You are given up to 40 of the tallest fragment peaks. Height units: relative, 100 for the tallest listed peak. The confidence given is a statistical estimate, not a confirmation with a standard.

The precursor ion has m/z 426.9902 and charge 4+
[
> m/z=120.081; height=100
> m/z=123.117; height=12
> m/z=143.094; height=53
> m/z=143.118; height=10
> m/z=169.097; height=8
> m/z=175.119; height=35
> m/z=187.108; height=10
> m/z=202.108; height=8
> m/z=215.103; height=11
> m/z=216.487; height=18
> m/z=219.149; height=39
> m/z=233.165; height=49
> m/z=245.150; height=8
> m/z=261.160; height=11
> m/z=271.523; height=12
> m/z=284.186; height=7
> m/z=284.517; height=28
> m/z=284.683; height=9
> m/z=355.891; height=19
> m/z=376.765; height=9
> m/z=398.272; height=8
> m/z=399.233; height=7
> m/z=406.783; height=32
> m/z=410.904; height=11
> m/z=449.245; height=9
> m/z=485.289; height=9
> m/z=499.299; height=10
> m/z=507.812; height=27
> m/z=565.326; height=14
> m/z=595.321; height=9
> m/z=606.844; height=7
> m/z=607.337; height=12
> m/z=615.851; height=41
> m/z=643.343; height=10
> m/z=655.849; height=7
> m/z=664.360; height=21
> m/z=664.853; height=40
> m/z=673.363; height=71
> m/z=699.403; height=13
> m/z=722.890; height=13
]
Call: IFVDTDSDIRLVRR, probability 99%
Formula: C74H125N23O23
Calculated mass: 1703.9319 Da
Precursor mass error: -0.1 ppm
Intensity explained: 66%
Bonds covered: 7 of 13
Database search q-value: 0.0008
Precursor neutral mass: 1703.932 Da
Order not fixed by the main ion series: I1-F2, S7-D8, I9-R13
Peak annotations:
- 120.081: immonium F
- 175.119: y1+
- 187.108: internal-VD-CO
- 215.103: internal-VD
- 233.165: a2+
- 261.160: b2+
- 271.523: y6+++
- 398.272: y6-NH3++
- 406.783: y6++
- 410.904: y10+++
- 449.245: y11+++
- 499.299: y8-NH3++
- 507.812: y8++
- 565.326: y9++
- 606.844: y10-H2O++
- 607.337: y10-NH3++
- 615.851: y10++
- 664.360: y11-H2O++
- 664.853: y11-NH3++
- 673.363: y11++
- 722.890: y12++

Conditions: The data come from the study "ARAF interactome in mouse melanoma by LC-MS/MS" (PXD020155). The origin of the sample is Mus musculus. Sample conditions: strain: NRAS-mutated mouse melanoma cells; material: cultured melanoma cells; medium: HAM F-12 with 10% fetal bovine serum; extract: anti-ARAF immunoprecipitation, on-bead tryptic digest. Proteins were digested with trypsin. Run on Q Exactive HF-X, fragmented with HCD.